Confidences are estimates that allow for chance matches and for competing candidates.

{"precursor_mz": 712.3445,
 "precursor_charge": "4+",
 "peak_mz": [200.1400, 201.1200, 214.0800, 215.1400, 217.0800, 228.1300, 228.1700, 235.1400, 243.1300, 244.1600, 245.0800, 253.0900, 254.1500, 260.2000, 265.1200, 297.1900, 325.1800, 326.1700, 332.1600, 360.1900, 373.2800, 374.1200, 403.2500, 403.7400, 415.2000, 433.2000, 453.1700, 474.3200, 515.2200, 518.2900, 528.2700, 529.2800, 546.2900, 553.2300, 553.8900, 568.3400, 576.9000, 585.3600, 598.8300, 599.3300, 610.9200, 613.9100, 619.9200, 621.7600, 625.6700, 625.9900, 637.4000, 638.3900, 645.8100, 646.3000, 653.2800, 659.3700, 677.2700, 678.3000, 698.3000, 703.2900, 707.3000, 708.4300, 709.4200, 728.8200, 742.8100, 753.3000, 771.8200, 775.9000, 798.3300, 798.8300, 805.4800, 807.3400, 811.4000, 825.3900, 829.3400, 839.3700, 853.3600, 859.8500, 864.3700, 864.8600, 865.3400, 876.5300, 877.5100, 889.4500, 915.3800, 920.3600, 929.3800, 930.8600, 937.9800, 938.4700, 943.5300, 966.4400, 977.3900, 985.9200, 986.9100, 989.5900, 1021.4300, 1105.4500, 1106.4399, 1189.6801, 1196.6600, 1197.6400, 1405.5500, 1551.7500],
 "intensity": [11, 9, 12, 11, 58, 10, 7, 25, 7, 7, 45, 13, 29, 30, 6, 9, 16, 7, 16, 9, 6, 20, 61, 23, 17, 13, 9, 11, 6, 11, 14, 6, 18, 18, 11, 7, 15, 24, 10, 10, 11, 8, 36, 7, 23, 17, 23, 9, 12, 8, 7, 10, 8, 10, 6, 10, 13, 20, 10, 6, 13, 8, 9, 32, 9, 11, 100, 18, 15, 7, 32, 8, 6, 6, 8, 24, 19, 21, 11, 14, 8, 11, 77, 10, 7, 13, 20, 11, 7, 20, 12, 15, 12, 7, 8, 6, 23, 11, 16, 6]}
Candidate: DEELEHHDTGLEHDAELAPAYTLLK
Conf.: 99%
Mods: none | Formula: C124H188N32O45 | Monoisotopic mass: 2845.3406 Da | Intensity explained: 48% | Bonds covered: 16 of 24 | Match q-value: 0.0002 | Protein's organism: Rattus norvegicus
Marked peaks: [(260.2000, "y2 +LK"), (373.2800, "y3 +L"), (474.3200, "y4 +T"), (637.4000, "y5 +Y"), (708.4300, "y6 +A"), (805.4800, "y7 +P"), (403.2500, "y7^2+"), (876.5300, "y8 +A"), (989.5900, "y9 +L"), (1189.6801, "y11 +AE"), (245.0800, "b2 +DE"), (374.1200, "b3 +E"), (753.3000, "b6 +LEH"), (1106.4399, "b9 +HDT"), (703.2900, "b12^2+ +GLE"), (771.8200, "b13^2+ +H"), (829.3400, "b14^2+ +D"), (553.2300, "b14^3+"), (864.8600, "b15^2+ +A"), (576.9000, "b15^3+"), (929.3800, "b16^2+ +E"), (619.9200, "b16^3+"), (985.9200, "b17^2+ +L"), (1021.4300, "b18^2+ +A"), (920.3600, "b16-H2O^2+"), (217.0800, "a2"), (215.1400, "TL internal"), (265.1200, "YT internal"), (332.1600, "PAY internal"), (453.1700, "EHDA internal"), (546.2900, "PAYTL internal")]

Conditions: Material from Rattus norvegicus was analysed. The sample was digested using trypsin. Data acquired on Q Exactive HF-X.